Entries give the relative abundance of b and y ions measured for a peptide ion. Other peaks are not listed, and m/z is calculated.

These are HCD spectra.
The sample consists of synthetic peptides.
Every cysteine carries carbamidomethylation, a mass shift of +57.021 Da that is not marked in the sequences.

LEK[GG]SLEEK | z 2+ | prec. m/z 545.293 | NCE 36
147.11 819 y1
243.13 380 b2
276.16 350 y2
405.20 240 y3
485.27 120 b3
518.28 310 y4
572.30 160 b4
605.31 999 y5
847.45 869 y6
976.49 639 y7

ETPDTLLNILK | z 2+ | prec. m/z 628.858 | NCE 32
147.11 180 y1
231.10 130 b2
260.20 150 y2
373.28 60 y3
487.32 190 y4
513.81 999 y9 2+
564.34 30 y10 2+
600.41 320 y5
713.49 210 y6
814.54 400 y7
929.57 380 y8
1026.62 470 y9

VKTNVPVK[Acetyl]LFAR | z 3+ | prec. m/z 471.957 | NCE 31
175.12 160 y1
228.17 50 b2
246.16 140 y2
253.66 30 y4 2+
271.67 10 b5 2+
320.19 80 b6 2+
329.22 10 b3
338.71 80 y5 2+
388.24 20 y6 2+
393.22 589 y3
436.77 360 y7 2+
443.26 160 b4
454.78 20 b8 2+
506.31 999 y4
542.33 380 b5
543.33 70 y9 2+
639.38 80 b6
657.90 20 y11 2+
676.41 939 y5
738.45 120 b7
775.48 230 y6
872.54 290 y7
908.56 50 b8
971.60 10 y8

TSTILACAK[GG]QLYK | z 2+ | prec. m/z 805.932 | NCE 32
147.11 120 y1
189.09 80 b2
290.13 260 b3
310.18 180 y2
403.22 200 b4
423.26 100 y3
512.77 50 y7 2+
516.30 70 b5
548.28 40 y8 2+
551.32 230 y4
587.34 20 b6
604.83 40 y9 2+
793.46 190 y5
864.49 220 y6
1024.52 579 y7
1095.56 999 y8
1208.65 739 y9
1321.73 80 y10
1422.78 40 y11